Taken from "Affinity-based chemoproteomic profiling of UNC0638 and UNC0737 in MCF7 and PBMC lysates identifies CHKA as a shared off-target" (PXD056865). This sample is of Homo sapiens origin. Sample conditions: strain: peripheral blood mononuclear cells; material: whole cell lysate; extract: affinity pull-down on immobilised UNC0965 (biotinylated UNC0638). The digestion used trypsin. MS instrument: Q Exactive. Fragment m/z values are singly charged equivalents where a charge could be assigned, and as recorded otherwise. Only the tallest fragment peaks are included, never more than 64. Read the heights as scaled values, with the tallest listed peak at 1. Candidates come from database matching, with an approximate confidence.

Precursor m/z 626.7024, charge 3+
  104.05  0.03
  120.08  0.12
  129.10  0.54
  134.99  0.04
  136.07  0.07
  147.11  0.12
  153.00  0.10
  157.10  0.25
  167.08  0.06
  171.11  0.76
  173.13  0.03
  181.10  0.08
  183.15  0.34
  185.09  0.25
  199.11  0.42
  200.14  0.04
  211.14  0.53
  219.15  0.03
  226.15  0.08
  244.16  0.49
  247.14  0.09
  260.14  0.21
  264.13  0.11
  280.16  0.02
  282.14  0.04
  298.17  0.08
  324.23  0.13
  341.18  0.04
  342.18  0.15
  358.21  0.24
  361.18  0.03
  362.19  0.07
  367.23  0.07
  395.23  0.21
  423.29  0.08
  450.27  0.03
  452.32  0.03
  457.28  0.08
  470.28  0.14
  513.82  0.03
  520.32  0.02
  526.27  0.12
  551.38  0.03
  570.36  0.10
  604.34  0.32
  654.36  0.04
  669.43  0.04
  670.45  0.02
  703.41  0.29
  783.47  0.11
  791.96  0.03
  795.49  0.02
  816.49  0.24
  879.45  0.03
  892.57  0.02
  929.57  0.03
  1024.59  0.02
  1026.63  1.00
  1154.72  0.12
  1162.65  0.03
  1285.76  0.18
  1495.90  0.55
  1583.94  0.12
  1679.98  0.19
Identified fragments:
y1 +K: 147.11
y2 +P: 244.16
y3 +N: 358.21
y4 +V: 457.28
y5 +F: 604.34
y6 +V: 703.41
y7 +L: 816.49
y8 +L: 929.57
y9 +P: 1026.63
y9²⁺: 513.82
y10 +K: 1154.72
y11 +M: 1285.76
y13 +PL: 1495.90
y15 +PS: 1679.98
b2 +PT: 199.11
y1-H2O: 129.10
y2-H2O: 226.15
y3-NH3: 341.18
b2-H2O: 181.10
a2: 171.11
internal PS-CO: 157.10
internal PS-H2O: 167.08
internal PL-CO: 183.15
internal PS: 185.09
internal PL: 211.14
internal VF-CO: 219.15
internal VF: 247.14
internal MK: 260.14
internal PSP-H2O: 264.13
internal SPL-H2O: 280.16
internal PSP: 282.14
internal SPL: 298.17
internal PLL: 324.23
internal PLM: 342.18
internal FVN: 361.18
internal PSPL: 395.23
internal PLLV: 423.29
internal KPLL: 452.32
internal PLMK: 470.28
internal PSPLM: 526.27
internal PLLVF: 570.36
internal PSPLMK: 654.36
internal PLLVFV: 669.43
imm(M): 104.05
imm(F): 120.08
Call: PTPSPLMKPLLVFVNPK (prob. 99%)
Chemical formula: C90H148N20O21S
Intensity explained: 91%
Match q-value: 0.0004
Source protein: Diacylglycerol kinase zeta (DGKZ, Q13574)
Location: 287-303
Taxon: Homo sapiens
Measured neutral mass: 1877.085 Da